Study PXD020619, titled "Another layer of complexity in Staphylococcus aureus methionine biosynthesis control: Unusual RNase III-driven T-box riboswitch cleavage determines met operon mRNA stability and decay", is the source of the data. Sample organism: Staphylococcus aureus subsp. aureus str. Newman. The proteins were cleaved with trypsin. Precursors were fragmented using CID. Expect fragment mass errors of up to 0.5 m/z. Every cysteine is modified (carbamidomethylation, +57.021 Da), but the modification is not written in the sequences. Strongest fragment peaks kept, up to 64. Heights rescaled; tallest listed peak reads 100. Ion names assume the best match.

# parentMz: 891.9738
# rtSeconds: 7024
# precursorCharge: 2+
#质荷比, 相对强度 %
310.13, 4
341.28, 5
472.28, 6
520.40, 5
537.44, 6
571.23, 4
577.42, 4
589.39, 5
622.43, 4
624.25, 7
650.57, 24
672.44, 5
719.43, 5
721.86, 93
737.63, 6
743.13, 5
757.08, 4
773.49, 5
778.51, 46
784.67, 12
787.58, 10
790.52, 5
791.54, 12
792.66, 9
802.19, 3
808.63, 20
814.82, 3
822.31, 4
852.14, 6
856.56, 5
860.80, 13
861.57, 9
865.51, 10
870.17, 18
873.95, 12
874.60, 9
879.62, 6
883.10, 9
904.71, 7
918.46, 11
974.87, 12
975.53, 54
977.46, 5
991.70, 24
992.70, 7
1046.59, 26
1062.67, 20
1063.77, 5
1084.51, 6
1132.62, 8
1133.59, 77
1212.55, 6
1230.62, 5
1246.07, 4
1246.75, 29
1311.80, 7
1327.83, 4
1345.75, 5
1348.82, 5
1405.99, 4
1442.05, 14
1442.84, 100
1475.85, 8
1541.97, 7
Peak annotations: y4 at 472.28, y6 at 672.44, y7 at 787.58, y8 at 918.46, y9 at 975.53, y10 at 1046.59, y11 at 1133.59, y12 at 1246.75, y13 at 1345.75, y14 at 1442.84, y14++ at 721.86, y15++ at 778.51, b3 at 341.28, b5 at 537.44, b6 at 650.57, b7 at 737.63, b8 at 808.63, b9 at 865.51, b13 at 1311.80, b15 at 1541.97, y13-H2O at 1327.83, b5-NH3 at 520.40, b7-H2O at 719.43, b8-H2O at 790.52, b8-NH3 at 791.54, a6 at 622.43, precursor-H2O++ at 883.10
Ranking:
1) LNIPVISAGMDTVTESK[Label:13C(6)15N(2)] | 99%
PTMs: a heavy SILAC label on K17
Theoretical neutral mass: 1781.9325 Da
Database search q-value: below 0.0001
Protein's organism: Staphylococcus aureus
Observed mass: 1781.933 Da